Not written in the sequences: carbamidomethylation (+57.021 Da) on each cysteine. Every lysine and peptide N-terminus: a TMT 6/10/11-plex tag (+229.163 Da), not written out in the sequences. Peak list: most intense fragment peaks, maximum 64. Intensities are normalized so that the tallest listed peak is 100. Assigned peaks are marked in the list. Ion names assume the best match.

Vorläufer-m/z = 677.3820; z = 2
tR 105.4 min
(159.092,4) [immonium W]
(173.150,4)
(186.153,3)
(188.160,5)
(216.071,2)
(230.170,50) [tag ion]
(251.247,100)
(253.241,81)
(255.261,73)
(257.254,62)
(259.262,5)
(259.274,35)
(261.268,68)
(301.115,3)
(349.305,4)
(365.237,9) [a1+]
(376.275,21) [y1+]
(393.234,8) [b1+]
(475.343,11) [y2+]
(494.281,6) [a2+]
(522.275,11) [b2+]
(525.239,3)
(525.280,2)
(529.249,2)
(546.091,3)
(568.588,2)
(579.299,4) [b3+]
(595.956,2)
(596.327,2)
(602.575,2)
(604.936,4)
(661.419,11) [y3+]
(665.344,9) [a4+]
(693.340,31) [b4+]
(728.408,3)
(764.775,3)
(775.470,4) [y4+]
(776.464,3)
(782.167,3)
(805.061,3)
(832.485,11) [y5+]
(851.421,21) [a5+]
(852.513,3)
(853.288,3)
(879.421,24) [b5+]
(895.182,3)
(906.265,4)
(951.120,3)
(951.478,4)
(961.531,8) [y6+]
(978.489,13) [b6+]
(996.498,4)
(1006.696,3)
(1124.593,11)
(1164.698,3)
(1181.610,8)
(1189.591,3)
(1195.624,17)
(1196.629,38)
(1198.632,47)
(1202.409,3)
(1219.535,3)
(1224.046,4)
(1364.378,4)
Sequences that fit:
  YEGNWVK: 0.99
Modified residues: only the fixed ones; Matched intensity: 28%; Backbone bonds with an ion: 6 of 6; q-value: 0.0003; From protein: Radial spoke head 1 homolog (MGAL_10B001811, A0A8B6D4J4); Precursor neutral mass: 1352.749 Da; Stretches of unproven order: none

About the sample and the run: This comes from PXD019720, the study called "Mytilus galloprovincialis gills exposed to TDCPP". Species sampled: Mytilus galloprovincialis. Conditions of this sample: run type: fraction series; material: gills; mixed conditions: control, solvent control (acetone) and TDCPP 10 µg/L at 7 and 28 days; extract: high pH reversed-phase peptide fraction; fraction: fraction 5. Proteins were digested with trypsin. The data come from LTQ Orbitrap Elite.